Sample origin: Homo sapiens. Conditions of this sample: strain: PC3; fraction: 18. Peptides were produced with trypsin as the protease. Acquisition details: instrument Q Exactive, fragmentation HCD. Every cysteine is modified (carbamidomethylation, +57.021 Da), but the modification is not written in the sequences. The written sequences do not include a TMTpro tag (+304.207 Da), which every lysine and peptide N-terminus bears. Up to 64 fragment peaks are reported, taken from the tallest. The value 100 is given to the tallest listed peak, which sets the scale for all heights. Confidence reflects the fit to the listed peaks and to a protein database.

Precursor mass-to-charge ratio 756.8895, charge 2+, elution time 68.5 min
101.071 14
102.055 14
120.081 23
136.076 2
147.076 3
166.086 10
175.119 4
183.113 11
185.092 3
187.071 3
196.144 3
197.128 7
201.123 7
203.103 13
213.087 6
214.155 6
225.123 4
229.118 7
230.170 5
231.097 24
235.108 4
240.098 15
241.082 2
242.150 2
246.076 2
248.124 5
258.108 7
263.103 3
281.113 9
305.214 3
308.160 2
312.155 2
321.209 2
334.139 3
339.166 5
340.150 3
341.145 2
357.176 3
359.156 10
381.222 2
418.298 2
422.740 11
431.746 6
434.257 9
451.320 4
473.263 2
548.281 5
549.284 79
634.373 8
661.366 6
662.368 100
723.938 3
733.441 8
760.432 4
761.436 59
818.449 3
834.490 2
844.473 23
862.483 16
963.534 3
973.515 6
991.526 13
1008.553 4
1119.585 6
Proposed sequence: EDIVTEQIDF
Certainty: 0.99
Elemental formula: C61[13C]7H106N12[15N]2O24
Error: -2.3 ppm
Intensity explained: 82%
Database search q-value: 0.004
Source protein: PALM2-AKAP2 fusion protein (PALM2AKAP2, Q9Y2D5)
Species: Homo sapiens
Measured neutral mass: 1511.764 Da
Cleavage: one end was not made by the enzyme
Residues the ladder does not order: none
Explained peaks: 166.09 [y1], 281.11 [y2], 434.26 [b1], 549.28 [b2], 662.37 [b3], 761.44 [b4], 862.48 [b5], 991.53 [b6], 1119.59 [b7], 263.10 [y2-18], 844.47 [b5-18], 973.52 [b6-18], 634.37 [a3], 733.44 [a4], 834.49 [a5], 963.53 [a6], 183.11 [internal VT-18], 201.12 [internal VT], 203.10 [internal TE-28], 213.09 [internal TE-18], 214.16 [internal QI-28], 229.12 [internal DI], 231.10 [internal TE], 240.10 [internal EQ-18], 242.15 [internal QI], 258.11 [internal EQ], 341.15 [internal TEQ-18], 357.18 [internal QID], 359.16 [internal TEQ], 101.07 [imm. Q], 102.06 [imm. E], 120.08 [imm. F], 305.21 [whole tag]